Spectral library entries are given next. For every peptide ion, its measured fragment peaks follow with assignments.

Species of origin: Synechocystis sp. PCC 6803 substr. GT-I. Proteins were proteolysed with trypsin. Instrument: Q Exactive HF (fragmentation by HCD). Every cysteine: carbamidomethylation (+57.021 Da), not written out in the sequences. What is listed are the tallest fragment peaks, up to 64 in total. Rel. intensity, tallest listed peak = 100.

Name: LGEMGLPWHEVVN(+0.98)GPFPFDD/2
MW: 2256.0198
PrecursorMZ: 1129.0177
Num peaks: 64
217.13 35 internal-PF-CO
229.12 3 internal-EV
245.13 32 internal-PF
249.07 3 y2
261.16 5
263.10 4 internal-FD
270.11 3 internal-N(+0.98)GP
300.16 7 b3
302.15 3 internal-MGL
344.15 3
360.16 27 internal-PFD
385.21 3
389.18 4
396.14 8 y3
424.26 3
460.22 3 a5
475.18 9 y4-H2O
488.22 6 b5
493.19 100 y4
537.34 3
550.24 4 internal-PWHE
573.31 5 a6
587.35 5
601.30 5 b6
640.26 5 y5
649.31 8 internal-PWHEV
670.43 11
673.31 5
737.31 5 y6
748.38 8 internal-PWHEVV
786.39 3
794.33 8 y7
863.41 13
896.56 16
920.42 5
954.57 4
967.59 7
1021.49 7 b9
1043.54 3
1055.62 6
1111.69 3
1119.70 11
1126.50 4
1126.70 3
1136.54 5
1150.54 12 b10
1164.55 12
1221.61 4 a11
1249.61 16 b11
1271.69 10
1348.67 16 b12
1384.79 7
1463.70 23 b13
1520.72 11 b14
1531.85 6
1639.72 3 y14-NH3
1656.73 10 y14
1718.83 3
1736.85 12 a16
1737.85 15 a16 M+1
1746.85 4 b16-H2O
1747.83 4 b16-NH3
1760.97 4
1764.84 35 b16
Est. probability: 99%